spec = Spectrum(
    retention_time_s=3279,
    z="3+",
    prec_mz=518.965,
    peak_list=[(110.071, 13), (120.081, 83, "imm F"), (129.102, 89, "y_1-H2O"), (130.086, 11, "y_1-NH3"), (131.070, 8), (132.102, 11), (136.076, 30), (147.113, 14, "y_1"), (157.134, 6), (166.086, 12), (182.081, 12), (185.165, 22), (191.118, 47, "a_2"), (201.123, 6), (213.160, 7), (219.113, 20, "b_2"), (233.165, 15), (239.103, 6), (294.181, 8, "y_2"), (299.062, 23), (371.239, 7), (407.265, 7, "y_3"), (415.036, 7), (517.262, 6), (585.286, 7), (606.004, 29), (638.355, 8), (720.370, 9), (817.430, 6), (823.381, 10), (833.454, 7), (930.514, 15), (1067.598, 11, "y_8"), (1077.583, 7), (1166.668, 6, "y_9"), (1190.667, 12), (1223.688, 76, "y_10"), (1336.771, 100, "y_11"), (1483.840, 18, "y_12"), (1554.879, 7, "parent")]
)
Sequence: AFIGVKFRNDLFK
Confidence: 99%
Lower-ranked matches: -
Explained intensity: 62% | Bonds covered: 8 of 12 | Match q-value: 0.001 | From protein: C-C chemokine receptor type 7 (CCR7, P32248) | Residues whose order the peaks leave open: K6-D10

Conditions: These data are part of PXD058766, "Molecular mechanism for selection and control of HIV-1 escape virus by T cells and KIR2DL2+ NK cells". Species in the dataset: Homo sapiens and Human immunodeficiency virus 1. The study examines how HLA-C*12:02-restricted CD8+ T cells select an HIV-1 Pol escape mutant (PolV472A) and how KIR2DL2+ NK cells recognise cells infected with it. HLA class I immunopeptidomes were profiled from CD4.221-C*12:02 cells infected with wild-type NL4-3 or the PolV472A mutant virus, each sample split into odd and even HPLC fraction pools. Experimental condition: strain: CD4.221-C*12:02; material: B lymphoblastoid cells; treatment: HIV-1 NL4-3 PolV472A infection; genotype: virus Pol V472A mutant; time: 3 days post infection; extract: HLA class I peptides (W6/32 immunoprecipitation); fraction: even fraction pool. Enzyme field: none; sample not digested. Acquired on Q Exactive HF.